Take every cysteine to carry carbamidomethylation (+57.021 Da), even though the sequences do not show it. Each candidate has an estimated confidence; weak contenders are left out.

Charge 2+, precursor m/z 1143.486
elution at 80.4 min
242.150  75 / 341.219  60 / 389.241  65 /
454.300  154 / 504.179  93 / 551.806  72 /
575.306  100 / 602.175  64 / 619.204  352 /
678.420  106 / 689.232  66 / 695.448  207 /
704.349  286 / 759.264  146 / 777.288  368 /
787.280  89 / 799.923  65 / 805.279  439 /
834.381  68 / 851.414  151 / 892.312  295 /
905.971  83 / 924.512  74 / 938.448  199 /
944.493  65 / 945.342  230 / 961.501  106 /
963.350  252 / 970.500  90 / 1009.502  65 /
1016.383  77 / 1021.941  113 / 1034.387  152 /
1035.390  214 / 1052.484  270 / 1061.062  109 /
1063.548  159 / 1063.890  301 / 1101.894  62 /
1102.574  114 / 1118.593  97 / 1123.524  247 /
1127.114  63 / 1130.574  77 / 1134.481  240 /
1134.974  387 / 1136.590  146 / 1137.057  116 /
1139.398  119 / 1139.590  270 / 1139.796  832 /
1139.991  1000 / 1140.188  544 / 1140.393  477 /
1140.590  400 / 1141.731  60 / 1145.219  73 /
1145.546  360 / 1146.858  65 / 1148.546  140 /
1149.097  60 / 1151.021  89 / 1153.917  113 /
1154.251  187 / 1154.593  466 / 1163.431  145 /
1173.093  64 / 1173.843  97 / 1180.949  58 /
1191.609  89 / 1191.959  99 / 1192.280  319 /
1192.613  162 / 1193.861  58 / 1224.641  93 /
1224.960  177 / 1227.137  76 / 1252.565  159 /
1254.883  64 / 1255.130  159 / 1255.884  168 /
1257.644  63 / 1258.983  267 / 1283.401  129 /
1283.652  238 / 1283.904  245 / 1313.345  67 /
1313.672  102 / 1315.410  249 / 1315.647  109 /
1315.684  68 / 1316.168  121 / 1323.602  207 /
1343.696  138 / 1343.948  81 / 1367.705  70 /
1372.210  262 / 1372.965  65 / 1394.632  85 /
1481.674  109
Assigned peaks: 389.241 y3+ +IEK, 575.306 y5+ +DA, 704.349 y6+ +E, 851.414 y7+ +F, 938.448 y8+ +S, 1052.484 y9+ +N, 1123.524 y10+ +A, 1252.565 y11+ +E, 1323.602 y12+ +A, 1394.632 y13+ +A, 1481.674 y14+ +S, 834.381 y15++ +W, 1021.941 y18++ +MED, 504.179 b4+, 619.204 b5+ +D, 805.279 b6+ +W, 892.312 b7+ +S, 963.350 b8+ +A, 1034.387 b9+ +A, 1163.431 b10+ +E, 602.175 b5-NH3+, 787.280 b6-H2O+, 945.342 b8-H2O+, 1016.383 b9-H2O+, 777.288 a6+, 1134.481 prec-H2O++, 1134.974 prec-NH3++
Best hit: DQMEDWSAAEANSFEDAIEK [very strong, 99%]
PTMs: none
Calculated mass: 2284.9430 Da
Cleavages seen: 14 of 19
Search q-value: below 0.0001
Precursor neutral mass: 2284.957 Da

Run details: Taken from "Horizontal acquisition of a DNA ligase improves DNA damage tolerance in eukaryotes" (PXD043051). Source species: Adineta vaga. Sample details: material: whole animal soluble protein extract. Enzyme: trypsin. Data acquired on timsTOF Pro.